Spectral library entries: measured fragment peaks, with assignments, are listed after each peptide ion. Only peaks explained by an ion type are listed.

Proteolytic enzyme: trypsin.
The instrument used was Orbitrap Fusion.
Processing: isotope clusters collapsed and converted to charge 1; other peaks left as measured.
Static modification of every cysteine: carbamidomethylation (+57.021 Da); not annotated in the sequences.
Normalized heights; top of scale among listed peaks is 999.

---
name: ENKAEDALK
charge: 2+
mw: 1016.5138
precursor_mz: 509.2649
mz_array: [102.055, 129.102, 130.086, 147.113, 226.082, 242.187, 244.092, 260.197, 316.113, 331.234, 354.176, 387.151, 387.721, 425.212, 426.197, 443.222, 444.743, 446.259, 554.251, 575.302, 628.333, 646.342, 669.288, 774.429, 1017.520]
intensity_array: [88, 999, 487, 723, 97, 21, 37, 152, 50, 168, 28, 69, 32, 109, 28, 45, 61, 63, 43, 125, 49, 454, 62, 114, 228]
ann: ["a1", "y1-H2O", "y1-NH3", "y1", "b2-H2O", "y2-H2O", "b2", "y2", "internal AED", "y3", "b3-H2O", "internal AEDA", "y7^2+", "b4-H2O", "b4-NH3", "b4", "y8^2+", "y4", "b5-H2O", "y5", "y6-H2O", "y6", "b6-H2O", "y7", "parent"]
Estimated confidence: firm, 99%

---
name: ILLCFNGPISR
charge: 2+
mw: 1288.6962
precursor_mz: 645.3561
mz_array: [120.081, 133.043, 175.119, 199.180, 227.175, 262.152, 529.308, 643.347, 790.419, 950.448, 1063.542]
intensity_array: [319, 136, 214, 999, 971, 78, 258, 284, 623, 496, 558]
ann: ["immonium F", "immonium C(cam)", "y1", "a2", "b2", "y2", "y5", "y6", "y7", "y8", "y9"]
Estimated confidence: firm, 99%

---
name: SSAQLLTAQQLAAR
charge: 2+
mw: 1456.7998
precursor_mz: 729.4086
mz_array: [101.071, 147.077, 157.061, 175.071, 175.120, 228.098, 246.156, 256.164, 287.137, 313.187, 317.194, 374.169, 430.276, 469.241, 487.250, 558.335, 686.392, 757.431, 858.478, 971.560, 1084.648]
intensity_array: [188, 70, 95, 121, 151, 160, 93, 324, 68, 81, 96, 155, 45, 82, 139, 55, 189, 370, 999, 792, 306]
ann: ["immonium Q", "a2", "b2-H2O", "b2", "y1", "b3-H2O", "y2", "internal LAA", "internal SAQ", "internal AQL", "y3", "b4", "y4", "b5-H2O", "b5", "y5", "y6", "y7", "y8", "y9", "y10"]
Estimated confidence: firm, 99%